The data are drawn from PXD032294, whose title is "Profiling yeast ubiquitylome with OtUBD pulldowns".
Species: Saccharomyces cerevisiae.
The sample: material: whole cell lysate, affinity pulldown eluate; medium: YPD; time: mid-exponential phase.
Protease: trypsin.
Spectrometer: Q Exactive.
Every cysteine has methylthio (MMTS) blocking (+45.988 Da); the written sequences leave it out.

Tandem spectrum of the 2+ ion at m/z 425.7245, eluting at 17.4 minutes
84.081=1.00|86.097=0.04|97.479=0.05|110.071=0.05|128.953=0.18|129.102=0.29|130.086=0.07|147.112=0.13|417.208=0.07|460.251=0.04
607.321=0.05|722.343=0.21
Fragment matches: 84.081 K-NH3 immonium, 129.102 y1-H2O, 130.086 y1-NH3, 147.112 y1, 417.208 prec-NH3++, 460.251 y4, 607.321 y5, 722.343 y6
First choice: KDFNQAK
Confidence in the match: confident, 99%
Modifications: none | Molecular formula: C37H59N11O12 | Backbone bonds with an ion: 4 of 6 | Neutral mass: 849.434 Da